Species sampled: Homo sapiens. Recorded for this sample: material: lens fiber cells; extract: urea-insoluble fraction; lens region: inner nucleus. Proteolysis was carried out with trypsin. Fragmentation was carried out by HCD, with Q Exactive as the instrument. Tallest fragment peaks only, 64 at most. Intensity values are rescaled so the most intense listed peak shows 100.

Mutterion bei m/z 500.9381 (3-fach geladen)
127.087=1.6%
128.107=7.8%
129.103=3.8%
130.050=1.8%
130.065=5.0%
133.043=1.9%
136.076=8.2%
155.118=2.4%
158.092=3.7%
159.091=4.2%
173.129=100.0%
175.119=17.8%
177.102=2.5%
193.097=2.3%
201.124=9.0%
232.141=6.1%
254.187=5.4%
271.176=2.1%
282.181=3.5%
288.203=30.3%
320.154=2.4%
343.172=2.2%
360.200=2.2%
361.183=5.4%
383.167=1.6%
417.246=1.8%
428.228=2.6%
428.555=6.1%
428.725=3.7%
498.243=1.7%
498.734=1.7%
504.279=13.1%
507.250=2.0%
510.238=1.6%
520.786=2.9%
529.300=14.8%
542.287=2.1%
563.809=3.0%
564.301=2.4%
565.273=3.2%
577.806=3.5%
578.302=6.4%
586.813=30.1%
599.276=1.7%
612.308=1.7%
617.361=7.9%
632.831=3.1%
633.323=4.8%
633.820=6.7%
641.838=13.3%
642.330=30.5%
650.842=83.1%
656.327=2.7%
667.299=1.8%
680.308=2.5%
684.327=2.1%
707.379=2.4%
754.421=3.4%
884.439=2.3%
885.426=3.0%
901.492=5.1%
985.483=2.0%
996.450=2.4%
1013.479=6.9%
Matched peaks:
175.119  y1 +R
288.203  y2 +I
417.246  y3 +E
504.279  y4 +S
617.361  y5 +L
754.421  y6 +H
901.492  y7 +F
529.300  y8(2+) +R
586.813  y9(2+) +D
650.842  y10(2+) +Q
707.379  y11(2+) +I
201.124  b2 +SI
884.439  b7
158.092  y1-17
271.176  y2-17
520.786  y8-17(2+)
577.806  y9-18(2+)
578.302  y9-17(2+)
641.838  y10-18(2+)
642.330  y10-17(2+)
173.129  a2
Candidate peptides:
1) SIQDRFHLSEIR	99%
Theoretical neutral mass: 1499.7845 Da; Precursor error: +5.3 ppm; Matched intensity: 73%; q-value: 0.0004; From protein: Gamma-crystallin C (CRYGC, P07315); Location: 111-122; Taxon: Homo sapiens